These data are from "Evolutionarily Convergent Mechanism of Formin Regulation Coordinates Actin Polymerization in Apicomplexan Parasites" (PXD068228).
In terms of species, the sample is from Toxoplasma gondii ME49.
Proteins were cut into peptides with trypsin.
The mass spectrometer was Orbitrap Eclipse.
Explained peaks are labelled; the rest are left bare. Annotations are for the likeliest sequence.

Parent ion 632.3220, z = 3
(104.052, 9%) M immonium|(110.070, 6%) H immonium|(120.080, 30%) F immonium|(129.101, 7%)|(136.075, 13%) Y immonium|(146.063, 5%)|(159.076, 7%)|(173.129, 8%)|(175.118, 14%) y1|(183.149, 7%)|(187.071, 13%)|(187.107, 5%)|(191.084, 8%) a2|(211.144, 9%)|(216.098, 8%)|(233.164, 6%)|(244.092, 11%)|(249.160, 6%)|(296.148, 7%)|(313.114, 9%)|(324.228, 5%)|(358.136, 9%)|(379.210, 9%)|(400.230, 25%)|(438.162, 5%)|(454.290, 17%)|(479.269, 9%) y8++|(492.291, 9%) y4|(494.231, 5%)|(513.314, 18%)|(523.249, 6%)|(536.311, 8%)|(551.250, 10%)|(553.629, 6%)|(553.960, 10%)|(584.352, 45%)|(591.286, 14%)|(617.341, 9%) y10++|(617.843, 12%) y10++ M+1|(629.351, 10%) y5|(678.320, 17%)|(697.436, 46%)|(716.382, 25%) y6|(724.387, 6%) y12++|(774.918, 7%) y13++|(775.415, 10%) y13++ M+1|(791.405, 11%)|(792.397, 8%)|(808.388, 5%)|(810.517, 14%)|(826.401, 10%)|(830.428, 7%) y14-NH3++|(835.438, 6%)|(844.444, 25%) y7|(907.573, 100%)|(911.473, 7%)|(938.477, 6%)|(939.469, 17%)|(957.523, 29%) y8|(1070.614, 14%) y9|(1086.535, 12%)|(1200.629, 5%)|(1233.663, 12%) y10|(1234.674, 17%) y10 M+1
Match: MSQTDVYLLQSHGLFR
Estimated confidence: very strong
Mods: none; Formula: C84H131N23O25S; Calculated monoisotopic mass: 1893.9407 Da; Error: +1.8 ppm; Share of listed intensity explained: 33%; From protein: N-acetylglucosaminylphosphatidylinositol deacetylase (TGME49_258110, S8F741); Location: 301-316; Precursor neutral mass: 1893.944 Da
Probable second peptide in the scan: DAGNPLLALPGAR, 2+, precursor 632.85. Ions: b2 187.071, b3 244.092, b4 358.136, y4 400.230, y5 513.314, y6 584.352, y7 697.436, y8 810.517, y9 907.573